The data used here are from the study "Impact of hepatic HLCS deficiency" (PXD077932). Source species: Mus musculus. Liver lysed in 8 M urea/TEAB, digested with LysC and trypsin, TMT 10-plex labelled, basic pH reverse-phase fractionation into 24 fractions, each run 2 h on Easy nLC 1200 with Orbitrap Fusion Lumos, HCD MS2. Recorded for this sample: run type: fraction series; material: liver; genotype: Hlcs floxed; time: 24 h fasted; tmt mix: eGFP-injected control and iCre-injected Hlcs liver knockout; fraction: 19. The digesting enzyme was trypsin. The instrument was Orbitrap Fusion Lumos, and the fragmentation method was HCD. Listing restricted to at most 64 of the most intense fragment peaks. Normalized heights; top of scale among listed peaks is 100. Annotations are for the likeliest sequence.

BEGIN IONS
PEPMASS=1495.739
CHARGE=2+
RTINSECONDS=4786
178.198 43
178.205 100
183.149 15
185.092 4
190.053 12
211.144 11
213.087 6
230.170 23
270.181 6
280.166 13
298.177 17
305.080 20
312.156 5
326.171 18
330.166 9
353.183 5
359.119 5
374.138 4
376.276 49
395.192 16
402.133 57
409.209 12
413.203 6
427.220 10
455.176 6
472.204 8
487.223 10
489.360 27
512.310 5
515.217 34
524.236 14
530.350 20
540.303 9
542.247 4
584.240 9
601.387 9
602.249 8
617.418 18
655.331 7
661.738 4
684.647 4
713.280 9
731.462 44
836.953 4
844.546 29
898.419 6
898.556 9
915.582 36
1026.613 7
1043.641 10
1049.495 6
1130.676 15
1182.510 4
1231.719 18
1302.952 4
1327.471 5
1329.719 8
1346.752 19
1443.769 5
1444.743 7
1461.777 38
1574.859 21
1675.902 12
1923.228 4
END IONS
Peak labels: 376.276 (y1 +K[+229.1629]), 489.360 (y2 +L), 617.418 (y3 +Q), 731.462 (y4 +N), 844.546 (y5 +L), 915.582 (y6 +A), 1043.641 (y7 +Q), 1130.676 (y8 +S), 1231.719 (y9 +T), 1346.752 (y10 +D), 1461.777 (y11 +D), 1574.859 (y12 +L), 1675.902 (y13 +T), 190.053 (b1 +[+42.0106]-M[+15.9949]), 305.080 (b2 +D), 402.133 (b3 +P), 515.217 (b4 +L), 602.249 (b5 +S), 898.556 (y6-17), 1026.613 (y7-17), 1329.719 (y10-17), 1443.769 (y11-18), 1444.743 (y11-17), 584.240 (b5-18), 713.280 (b6-18), 374.138 (a3), 487.223 (a4), 183.149 (internal-PL-28), 185.092 (internal-DP-28), 211.144 (internal-PL), 213.087 (internal-DP), 280.166 (internal-PLS-18), 298.177 (internal-PLS), 312.156 (internal-LSE-18), 326.171 (internal-DPL), 330.166 (internal-LSE), 359.119 (internal-QDD), 413.203 (internal-DPLS), 427.220 (internal-PLSE), 472.204 (internal-LQDD), 540.303 (internal-PLSEL), 230.170 (whole tag)
Possible identities: {"[+42.0106]-M[+15.9949]DPLSELQDDLTLDDTSQALNQLK[+229.1629]": "99%"}
Modified residues: acetylation on the N-terminus, oxidation on M1 and a TMT 6/10/11-plex tag on K24
Formula: C123[13C]4H209N30[15N]O49S
Calculated monoisotopic mass: 2989.4641 Da
Explained intensity: 71%
Bond coverage: 18 of 23
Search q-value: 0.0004
From protein: Rho GTPase-activating protein 1 (Arhgap1, Q5FWK3)
Location: 1-24